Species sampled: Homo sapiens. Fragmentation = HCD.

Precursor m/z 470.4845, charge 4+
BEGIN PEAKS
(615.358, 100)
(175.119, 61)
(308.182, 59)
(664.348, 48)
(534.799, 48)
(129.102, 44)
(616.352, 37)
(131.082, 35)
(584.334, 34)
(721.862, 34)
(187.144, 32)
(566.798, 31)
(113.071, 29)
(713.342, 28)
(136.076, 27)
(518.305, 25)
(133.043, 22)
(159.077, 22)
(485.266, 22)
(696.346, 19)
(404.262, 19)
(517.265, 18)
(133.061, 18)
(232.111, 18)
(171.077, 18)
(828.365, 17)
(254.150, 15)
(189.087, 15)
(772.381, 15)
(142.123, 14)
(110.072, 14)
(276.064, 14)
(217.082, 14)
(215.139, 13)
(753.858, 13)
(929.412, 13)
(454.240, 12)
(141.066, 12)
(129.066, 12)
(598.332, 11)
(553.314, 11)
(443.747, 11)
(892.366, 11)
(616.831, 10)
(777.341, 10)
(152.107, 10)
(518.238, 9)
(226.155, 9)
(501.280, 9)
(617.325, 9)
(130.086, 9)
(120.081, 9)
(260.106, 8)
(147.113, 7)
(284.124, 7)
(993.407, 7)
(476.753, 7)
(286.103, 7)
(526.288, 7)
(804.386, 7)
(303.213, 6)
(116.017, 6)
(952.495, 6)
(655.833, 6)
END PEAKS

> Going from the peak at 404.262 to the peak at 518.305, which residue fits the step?
They sit 114.043 apart, and that matches asparagine (N) (residue mass 114.043).

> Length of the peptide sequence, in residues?
Length: 16 residues.

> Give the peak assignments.
y1 +R (175.12), y2 +K (303.21), y3 +T (404.26), y4 +N (518.31), y5 +P (615.36), y5++ (308.18), y7++ +RD (443.75), y8++ +M[Oxidation] (517.27), y9++ +V (566.80), y11++ +C[Carbamidomethyl]V (696.35), y12++ +D (753.86), y13++ +T (804.39), b2 +GT (159.08), y4-NH3 (501.28), y5-NH3 (598.33), y8-CH4SO++ (485.27), y9-CH4SO++ (534.80), y11-CH4SO++ (664.35), y12-CH4SO++ (721.86), b2-H2O (141.07), b3-H2O (254.15), a2 (131.08), internal VM[Oxidation]RD (518.24), imm C(cam) (133.04)

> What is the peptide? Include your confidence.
{"GTLTDC[Carbamidomethyl]VVM[Oxidation]RDPNTKR": 0.99}

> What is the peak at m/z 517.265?
The ion at m/z 517.265 is y8++, corresponding to the last 8 residues (MRDPNTKR), charge 2+.

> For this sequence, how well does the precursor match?
The computed m/z is 470.4845; the error is therefore +0.1 ppm.

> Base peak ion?
mz=615.358; ion=y5; description=the last 5 residues (PNTKR), charge 1+